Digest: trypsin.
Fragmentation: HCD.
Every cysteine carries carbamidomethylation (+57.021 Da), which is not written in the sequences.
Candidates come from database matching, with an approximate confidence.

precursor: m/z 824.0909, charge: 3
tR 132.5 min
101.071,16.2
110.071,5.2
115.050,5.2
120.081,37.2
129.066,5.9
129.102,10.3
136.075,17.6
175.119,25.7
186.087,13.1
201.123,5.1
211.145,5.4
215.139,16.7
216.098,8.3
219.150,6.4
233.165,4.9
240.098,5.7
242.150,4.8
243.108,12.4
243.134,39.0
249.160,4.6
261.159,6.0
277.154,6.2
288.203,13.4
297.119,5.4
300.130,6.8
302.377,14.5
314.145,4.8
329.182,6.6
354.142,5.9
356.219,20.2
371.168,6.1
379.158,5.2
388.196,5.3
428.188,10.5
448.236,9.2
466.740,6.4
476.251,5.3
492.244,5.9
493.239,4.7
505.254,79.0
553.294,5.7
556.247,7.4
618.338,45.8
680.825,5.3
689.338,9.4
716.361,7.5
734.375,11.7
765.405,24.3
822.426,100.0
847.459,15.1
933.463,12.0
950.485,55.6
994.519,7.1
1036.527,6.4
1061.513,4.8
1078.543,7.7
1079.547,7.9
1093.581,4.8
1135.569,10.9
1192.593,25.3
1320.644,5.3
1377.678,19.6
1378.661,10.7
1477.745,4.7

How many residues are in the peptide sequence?
Peptide length = 23 residues.

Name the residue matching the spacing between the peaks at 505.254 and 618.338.
A residue mass of 113.084, that of leucine or isoleucine (L/I), matches the observed gap of 113.084.

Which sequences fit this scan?
LELYSQLFVGGAGGQQGFLGCIR (prob. 99%)

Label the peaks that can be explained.
101.071 (Imm-Q); 115.050 (internal-GG); 120.081 (Imm-F); 129.066 (internal-GA); 136.075 (Imm-Y); 175.119 (y1); 186.087 (internal-GQ); 215.139 (a2); 216.098 (internal-SQ); 233.165 (internal-LF-CO); 242.150 (internal-QL); 243.108 (internal-GGQ); 243.134 (b2); 249.160 (internal-LY-CO); 261.159 (internal-LF); 277.154 (internal-LY); 288.203 (y2); 314.145 (internal-GQQ); 329.182 (internal-SQL); 356.219 (b3); 371.168 (internal-GGQQ); 379.158 (internal-YSQ); 448.236 (y3); 476.251 (internal-SQLF); 492.244 (internal-LYSQ); 505.254 (y4); 618.338 (y5); 680.825 (y14-NH3^2); 689.338 (y14^2); 716.361 (b6-H2O); 734.375 (b6); 765.405 (y6); 822.426 (y7); 847.459 (b7); 933.463 (y8-NH3); 950.485 (y8); 994.519 (b8); 1061.513 (y9-NH3); 1078.543 (y9); 1079.547 (y9+i); 1093.581 (b9); 1135.569 (y10); 1192.593 (y11); 1320.644 (y13); 1377.678 (y14); 1378.661 (y14+i)

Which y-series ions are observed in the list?
y1, y2, y3, y4, y5, y6, y7, y8, y9, y10, y11, y13 and y14.